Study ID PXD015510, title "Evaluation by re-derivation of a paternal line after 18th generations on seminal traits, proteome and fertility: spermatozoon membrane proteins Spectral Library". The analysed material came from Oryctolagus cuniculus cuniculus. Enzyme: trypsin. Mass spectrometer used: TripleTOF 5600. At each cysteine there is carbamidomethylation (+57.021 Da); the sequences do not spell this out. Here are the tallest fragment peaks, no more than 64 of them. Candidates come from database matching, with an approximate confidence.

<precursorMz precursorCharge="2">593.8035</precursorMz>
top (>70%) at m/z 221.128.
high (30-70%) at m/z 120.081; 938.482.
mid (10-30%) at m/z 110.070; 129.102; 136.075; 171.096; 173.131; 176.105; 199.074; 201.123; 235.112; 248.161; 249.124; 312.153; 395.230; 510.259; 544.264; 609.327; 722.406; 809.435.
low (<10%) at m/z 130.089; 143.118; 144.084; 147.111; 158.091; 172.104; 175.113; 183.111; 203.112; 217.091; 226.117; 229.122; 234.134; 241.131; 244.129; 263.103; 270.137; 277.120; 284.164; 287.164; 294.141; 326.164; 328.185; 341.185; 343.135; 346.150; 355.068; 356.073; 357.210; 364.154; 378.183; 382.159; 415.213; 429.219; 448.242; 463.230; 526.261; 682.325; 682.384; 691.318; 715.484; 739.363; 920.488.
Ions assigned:
147.111,y(1) +K
248.161,y(2) +T
395.230,y(3) +F
510.259,y(4) +D
609.327,y(5) +V
722.406,y(6) +L
809.435,y(7) +S
938.482,y(8) +E
249.124,b(2) +TF
129.102,y(1)-18
130.089,y(1)-17
920.488,y(8)-18
221.128,a(2)
201.123,internal-SL
263.103,internal-DF
277.120,internal-FE
328.185,internal-LVD
364.154,internal-FES
120.081,immonium F
Top candidate: TFESLVDFTK (0.99)
Calculated mass: 1185.5918 Da
Mass error: +0.6 ppm
Matched intensity: 55%
Backbone bonds with an ion: 8 of 9
Taxon: Oryctolagus cuniculus
Residues the ladder does not order: T1-F2